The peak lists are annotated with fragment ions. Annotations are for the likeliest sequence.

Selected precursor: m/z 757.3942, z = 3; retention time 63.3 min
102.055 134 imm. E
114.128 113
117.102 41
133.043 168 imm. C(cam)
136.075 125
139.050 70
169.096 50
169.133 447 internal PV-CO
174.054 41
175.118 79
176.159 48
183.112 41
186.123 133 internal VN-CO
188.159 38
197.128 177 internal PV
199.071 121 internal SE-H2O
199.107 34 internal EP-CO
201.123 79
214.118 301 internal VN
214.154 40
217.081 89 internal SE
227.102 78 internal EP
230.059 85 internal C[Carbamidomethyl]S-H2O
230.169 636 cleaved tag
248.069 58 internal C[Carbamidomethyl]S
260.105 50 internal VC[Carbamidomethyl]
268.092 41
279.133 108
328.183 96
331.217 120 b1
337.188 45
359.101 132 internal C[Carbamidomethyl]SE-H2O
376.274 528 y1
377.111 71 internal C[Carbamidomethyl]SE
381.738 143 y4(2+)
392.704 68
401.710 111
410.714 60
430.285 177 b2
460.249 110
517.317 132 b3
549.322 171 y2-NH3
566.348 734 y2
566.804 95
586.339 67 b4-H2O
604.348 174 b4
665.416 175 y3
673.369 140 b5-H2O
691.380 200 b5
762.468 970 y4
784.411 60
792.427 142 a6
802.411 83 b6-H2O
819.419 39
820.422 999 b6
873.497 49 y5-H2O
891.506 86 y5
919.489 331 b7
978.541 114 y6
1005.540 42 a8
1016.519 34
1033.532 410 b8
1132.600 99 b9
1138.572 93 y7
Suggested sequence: [TMT6plex]-TVSSSEVNVC[Carbamidomethyl]SEPVW[Trp->Kynurenin]K[TMT6plex] (confidence 0.90)
Mods: a TMT 6/10/11-plex tag on the N-terminus, carbamidomethylation on C10, oxidation to kynurenine on W15 and a TMT 6/10/11-plex tag on K16; Calculated monoisotopic mass: 2269.1666 Da; Precursor error: -2.6 ppm; Backbone bonds with an ion: 15 of 15

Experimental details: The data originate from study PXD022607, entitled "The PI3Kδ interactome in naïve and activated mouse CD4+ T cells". Origin (species): Mus musculus. Sample details: material: CD4+ T cell blasts; extract: streptavidin affinity purification; mixed: p110δ-AviTag vs control pull-down, unstimulated vs TCR-stimulated. The protease used was trypsin. Acquired on Q Exactive Plus with HCD.